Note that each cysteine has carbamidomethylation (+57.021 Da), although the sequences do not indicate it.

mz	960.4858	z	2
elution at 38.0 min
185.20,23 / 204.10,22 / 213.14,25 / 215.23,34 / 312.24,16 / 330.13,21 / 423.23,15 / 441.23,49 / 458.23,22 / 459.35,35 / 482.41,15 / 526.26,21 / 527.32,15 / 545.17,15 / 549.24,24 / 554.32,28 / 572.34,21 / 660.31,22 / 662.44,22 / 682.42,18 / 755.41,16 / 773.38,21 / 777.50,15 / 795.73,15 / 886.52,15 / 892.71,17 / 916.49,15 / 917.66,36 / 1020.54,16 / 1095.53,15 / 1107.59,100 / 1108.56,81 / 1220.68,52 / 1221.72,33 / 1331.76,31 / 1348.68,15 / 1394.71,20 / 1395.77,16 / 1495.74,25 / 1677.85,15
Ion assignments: y2+ 204.10 | a2+ 215.23 | b3-H2O+ 312.24 | b3+ 330.13 | b4-H2O+ 441.23 | b4+ 459.35 | y5+ 549.24 | b5-H2O+ or y10++ 554.32 | b5+ 572.34 | y6+ 662.44 | b6-H2O+ 682.42 | y7+ 777.50 | y8+ 892.71 | y9+ 1020.54 | y10+ 1107.59 | y10+ iso1 1108.56 | y11+ 1220.68 | y11+ iso1 1221.72 | y12-NH3+ 1331.76 | y12+ 1348.68 | y15+ 1677.85
ID: ELSELQISQDDLTMIGK (secure)
Modifications: none
Mass error: +0.7 ppm
Share of listed intensity explained: 64%
Bond coverage: 12 of 16
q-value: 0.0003
Stretches of unproven order: E1-L2, T13-I15, G16-K17

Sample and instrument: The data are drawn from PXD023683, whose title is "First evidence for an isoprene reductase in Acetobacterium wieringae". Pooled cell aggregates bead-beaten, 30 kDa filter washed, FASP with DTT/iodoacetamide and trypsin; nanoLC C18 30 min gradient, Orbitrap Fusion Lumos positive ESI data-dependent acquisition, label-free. Experimental condition: organism: enrichment culture (Acetobacterium wieringae and Comamonas sp.); material: cells; medium: H2/bicarbonate minimal medium; treatment: isoprene; time: 10 days. Enzyme used for proteolysis: trypsin. Precursors were fragmented using HCD; instrument: Orbitrap Fusion Lumos. MS2 resolution: low (0.5 m/z tolerance).